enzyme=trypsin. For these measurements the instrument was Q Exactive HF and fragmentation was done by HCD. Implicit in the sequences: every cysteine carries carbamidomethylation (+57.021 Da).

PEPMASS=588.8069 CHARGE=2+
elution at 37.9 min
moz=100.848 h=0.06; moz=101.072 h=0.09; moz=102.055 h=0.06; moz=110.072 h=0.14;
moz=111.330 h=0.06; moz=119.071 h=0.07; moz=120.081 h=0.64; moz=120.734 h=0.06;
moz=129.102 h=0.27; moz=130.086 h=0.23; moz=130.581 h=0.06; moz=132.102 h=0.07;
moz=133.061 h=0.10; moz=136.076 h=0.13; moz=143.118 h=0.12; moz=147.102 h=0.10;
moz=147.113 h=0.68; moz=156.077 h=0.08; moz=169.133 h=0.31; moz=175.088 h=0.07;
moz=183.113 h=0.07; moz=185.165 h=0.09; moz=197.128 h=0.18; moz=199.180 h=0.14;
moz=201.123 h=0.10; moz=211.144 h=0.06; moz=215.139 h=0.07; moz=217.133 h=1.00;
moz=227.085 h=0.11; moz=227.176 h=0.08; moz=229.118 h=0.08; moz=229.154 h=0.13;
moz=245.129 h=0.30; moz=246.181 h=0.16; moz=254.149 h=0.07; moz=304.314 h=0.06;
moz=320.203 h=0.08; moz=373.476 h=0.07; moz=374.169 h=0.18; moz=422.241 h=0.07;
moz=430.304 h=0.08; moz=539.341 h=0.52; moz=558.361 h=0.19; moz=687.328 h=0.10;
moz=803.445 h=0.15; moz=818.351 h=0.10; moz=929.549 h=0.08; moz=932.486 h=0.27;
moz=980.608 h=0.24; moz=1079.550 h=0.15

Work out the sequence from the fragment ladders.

The neutral mass is 1175.599 Da for the 2+ precursor at m/z 588.8069.

y-ion ladder, read starting at the C-terminus, from H2O plus a proton (19.018):
y1 147.113: +128.095 = K
y2 246.181: +99.068 = V
y4 430.304: +184.123 = possibly A + L/I
y 558.361: +128.057 = possibly Q, or A + G
y 803.445: +245.084 = possibly M + N
y 932.486: +129.041 = E
y 1079.550: +147.064 = F
MH+ exceeds the last y ion by 97.06, corresponding to P

Start at 1.007 (a proton) and follow the b series from the N-terminus:
b2 245.129: +244.122 = possibly F + P, or L/I + M
b3 374.169: +129.040 = E
b 818.351: +444.182 = unidentified residues
From the last b ion to the whole peptide (MH+ - H2O): 340.24 = unidentified residues

Joining the ladders at b 818.351 and y 430.304: 71.04 = A
Joining the ladders at b 818.351 and y 246.181: 113.08 = L/I

Putting the steps together: PFE(245.084 Da)(128.057 Da)ALVK. This is not a full sequence. L is written for L/I.

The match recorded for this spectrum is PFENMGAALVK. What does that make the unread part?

NM accounts for the 245.084 gap (calc. 245.083).
GA accounts for the 128.057 gap (calc. 128.059).
Its calculated mass is 1175.601 Da, and the precursor gives 1175.599.

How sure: 99%
Ion assignments:
- E immonium, 102.055
- F immonium, 120.081
- y1-H2O, 129.102
- y1-NH3, 130.086
- y1, 147.113
- a2, 217.133
- y2-NH3, 229.154
- b2, 245.129
- y2, 246.181
- b3, 374.169
- y4, 430.304
- y6, 558.361
- y8, 803.445
- b8, 818.351
- y9, 932.486
- y10, 1079.550